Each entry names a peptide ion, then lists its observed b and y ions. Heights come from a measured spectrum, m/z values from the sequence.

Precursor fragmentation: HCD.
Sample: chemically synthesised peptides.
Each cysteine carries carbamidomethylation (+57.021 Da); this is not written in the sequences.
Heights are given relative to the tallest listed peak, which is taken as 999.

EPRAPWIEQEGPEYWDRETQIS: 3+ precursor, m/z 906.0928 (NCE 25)
```text
{106.05, 42} [y_1]
{219.13, 372} [y_2]
{227.10, 74} [b_2]
{347.19, 85} [y_3]
{425.73, 32} [b_7^2]
{454.24, 74} [b_4]
{490.25, 85} [b_8^2]
{554.28, 106} [b_9^2]
{618.80, 181} [b_10^2]
{647.31, 149} [b_11^2]
{712.33, 223} [y_11^2]
{733.38, 85} [y_6]
{737.37, 138} [b_6]
{740.84, 128} [y_12^2]
{760.36, 117} [b_13^2]
{841.89, 159} [b_14^2]
{848.41, 191} [y_7]
{850.46, 308} [b_7]
{869.39, 53} [y_14^2]
{934.93, 53} [b_15^2]
{979.50, 276} [b_8]
{1034.49, 223} [y_8]
{1070.50, 64} [b_17^2]
{1107.56, 138} [b_9]
{1135.02, 138} [b_18^2]
{1185.54, 489} [b_19^2]
{1197.55, 138} [y_9]
{1236.60, 202} [b_10]
{1249.57, 999} [b_20^2]
{1293.62, 223} [b_11]
{1423.65, 128} [y_11]
{1480.67, 170} [y_12]
```

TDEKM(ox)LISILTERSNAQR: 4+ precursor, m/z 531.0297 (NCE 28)
```text
{175.12, 30} [y_1]
{217.08, 40} [b_2]
{311.13, 10} [b_5^2]
{358.86, 20} [y_9^3]
{366.20, 20} [y_6^2]
{367.67, 50} [b_6^2]
{425.57, 10} [y_11^3]
{430.72, 40} [y_7^2]
{467.73, 40} [b_8^2]
{481.24, 300} [y_8^2]
{516.28, 20} [b_13^3]
{537.79, 529} [y_9^2]
{592.66, 30} [y_15^3]
{594.33, 180} [y_10^2]
{621.25, 40} [b_5]
{635.68, 40} [y_16^3]
{637.84, 999} [y_11^2]
{674.02, 30} [y_17^3]
{694.39, 40} [y_12^2]
{734.34, 190} [b_6]
{750.93, 20} [y_13^2]
{934.46, 30} [b_8]
{1047.54, 10} [b_9]
```

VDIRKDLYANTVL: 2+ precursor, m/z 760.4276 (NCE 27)
```text
{132.10, 31} [y_1]
{215.10, 123} [b_2]
{231.17, 292} [y_2]
{328.19, 31} [b_3]
{332.22, 77} [y_3]
{446.26, 46} [y_4]
{484.29, 108} [b_4]
{502.28, 77} [b_8^2]
{517.30, 31} [y_5]
{537.80, 215} [b_9^2]
{594.82, 292} [b_10^2]
{596.84, 31} [y_10^2]
{612.38, 61} [b_5]
{645.35, 999} [b_11^2]
{653.38, 860} [y_11^2]
{694.88, 938} [b_12^2]
{727.41, 169} [b_6]
{840.49, 169} [b_7]
{1003.56, 230} [b_8]
{1074.59, 261} [b_9]
{1188.64, 169} [b_10]
{1289.68, 108} [b_11]
```

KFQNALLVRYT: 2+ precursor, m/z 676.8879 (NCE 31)
```text
{120.07, 105} [y_1]
{276.17, 193} [b_2]
{404.23, 175} [b_3]
{439.23, 280} [y_3]
{535.83, 298} [b_9^2]
{538.30, 368} [y_4]
{539.31, 140} [y_9^2]
{589.31, 70} [b_5]
{617.36, 140} [b_10^2]
{651.38, 526} [y_5]
{702.39, 70} [b_6]
{764.47, 666} [y_6]
{815.48, 88} [b_7]
{835.50, 526} [y_7]
{949.55, 894} [y_8]
{1077.61, 999} [y_9]
{1224.67, 841} [y_10]
```

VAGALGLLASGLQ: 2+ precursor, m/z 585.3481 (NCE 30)
```text
{147.08, 999} [y_1]
{171.11, 80} [b_2]
{228.13, 90} [b_3]
{260.16, 130} [y_2]
{299.17, 110} [b_4]
{317.18, 50} [y_3]
{404.21, 130} [y_4]
{412.26, 90} [b_5]
{469.28, 110} [b_6]
{475.25, 110} [y_5]
{582.36, 160} [b_7]
{588.34, 120} [y_6]
{695.45, 90} [b_8]
{758.44, 20} [y_8]
{766.48, 60} [b_9]
{853.51, 20} [b_10]
{871.52, 20} [y_9]
{910.54, 60} [b_11]
{1023.62, 20} [b_12]
```